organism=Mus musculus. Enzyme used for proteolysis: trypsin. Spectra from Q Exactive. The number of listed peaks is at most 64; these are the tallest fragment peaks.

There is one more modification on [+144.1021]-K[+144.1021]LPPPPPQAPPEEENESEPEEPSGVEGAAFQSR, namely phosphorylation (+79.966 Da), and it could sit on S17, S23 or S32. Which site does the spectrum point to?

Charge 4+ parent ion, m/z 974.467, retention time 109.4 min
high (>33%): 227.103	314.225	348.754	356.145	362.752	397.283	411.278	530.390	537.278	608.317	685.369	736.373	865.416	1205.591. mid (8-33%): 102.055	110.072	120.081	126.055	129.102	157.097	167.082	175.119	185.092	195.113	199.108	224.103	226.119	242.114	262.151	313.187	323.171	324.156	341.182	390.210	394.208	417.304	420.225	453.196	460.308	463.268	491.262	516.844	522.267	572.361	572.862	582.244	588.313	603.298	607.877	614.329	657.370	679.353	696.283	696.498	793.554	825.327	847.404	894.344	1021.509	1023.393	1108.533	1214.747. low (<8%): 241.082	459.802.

The evidence from y12++ at 603.298, y11 at 1108.533 and y12 at 1205.591 fits S17 and not S23. There is a fit between y7 at 736.373, y8 at 865.416 and y12 at 1205.591 and S17, and none between y7 at 736.373, y8 at 865.416 and y12 at 1205.591 and S32. The modification is assigned to S17: [+144.1021]-K[+144.1021]LPPPPPQAPPEEENES[+79.9663]EPEEPSGVEGAAFQSR.

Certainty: 0.99
Fragment assignments: 1205.591 (y12); 736.373 (y7); 362.752 (b4++); 865.416 (y8); 227.103 (internal-PE); 356.145 (internal-PEE); 314.225 (b3++); 411.278 (b5++); 608.317 (y5); 530.390 (b2); 537.278 (y4); 199.108 (internal-PE-CO); 175.119 (y1); 572.862 (b8++ M+1); 262.151 (y2); 390.210 (y3); 453.196 (internal-PPEE); 1021.509 (y10); 394.208 (internal-PPQA); 224.103 (internal-PSG-H2O); 324.156 (internal-PPE); 582.244 (internal-PPEEE); 607.877 (b9++); 341.182 (internal-PSGV); 323.171 (internal-PPQ); 185.092 (internal-PS); 572.361 (b8++); 1108.533 (y11); 120.081 (immonium F); 679.353 (y6); 603.298 (y12++); 1214.747 (b9); 491.262 (internal-PPPQA); 420.225 (internal-PPPQ); 102.055 (immonium E); 157.097 (internal-GV); 195.113 (internal-PP); 242.114 (internal-PSG); 614.329 (internal-PPPPPQ); 696.283 (internal-PPEEEN); 417.304 (b1); 226.119 (internal-PQ); 588.313 (internal-PPPPQA); 129.102 (internal-GV-CO); 847.404 (y8-H2O); 167.082 (internal-PS-H2O); 459.802 (b6++)